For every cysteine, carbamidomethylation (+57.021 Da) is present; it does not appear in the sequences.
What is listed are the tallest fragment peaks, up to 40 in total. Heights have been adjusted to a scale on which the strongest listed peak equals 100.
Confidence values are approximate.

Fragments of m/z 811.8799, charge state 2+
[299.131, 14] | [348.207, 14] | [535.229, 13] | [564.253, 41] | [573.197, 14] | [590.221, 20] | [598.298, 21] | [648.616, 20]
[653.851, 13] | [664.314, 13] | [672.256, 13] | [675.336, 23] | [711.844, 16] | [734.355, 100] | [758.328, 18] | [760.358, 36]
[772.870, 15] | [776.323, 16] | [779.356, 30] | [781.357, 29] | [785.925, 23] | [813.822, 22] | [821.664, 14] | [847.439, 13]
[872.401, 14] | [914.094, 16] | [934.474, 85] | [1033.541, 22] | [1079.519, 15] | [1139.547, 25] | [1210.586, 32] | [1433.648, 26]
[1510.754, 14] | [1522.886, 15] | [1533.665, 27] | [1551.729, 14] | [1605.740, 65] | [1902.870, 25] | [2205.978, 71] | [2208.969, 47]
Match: AEQNM(ox)VSIAVGCATR
Certainty: near certain, 99%
Lower-ranked matches: none
PTMs: oxidation on M5
Molecular formula: C64H111N21O24S2
Calculated mass: 1621.7552 Da
Error: -6.1 ppm
Backbone bonds with an ion: 7 of 14
Specificity: one end was not made by the enzyme
Residues whose order the peaks leave open: Q3-M5, A9-V10, G11-R15
Marked peaks:
ion	m/z
y5	564.253
y7	734.355
y8	847.439
y9	934.474
y10	1033.541
y13++	711.844
y14	1551.729
b5	590.221
b7	776.323
b5-NH3	573.197
b6-NH3	672.256

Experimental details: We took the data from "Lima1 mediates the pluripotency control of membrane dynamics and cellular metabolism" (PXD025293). The sample was prepared from Mus musculus. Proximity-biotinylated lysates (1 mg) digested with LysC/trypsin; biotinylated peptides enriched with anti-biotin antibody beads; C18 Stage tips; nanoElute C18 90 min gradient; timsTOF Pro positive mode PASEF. Experimental condition: treatment: proximity-dependent biotinylation of Lima1 interactors; extract: anti-biotin antibody enrichment of biotinylated peptides. Enzymatic digestion was performed using trypsin. The instrument used was timsTOF Pro. Processing: isotope clusters collapsed and converted to charge 1; other peaks left as measured.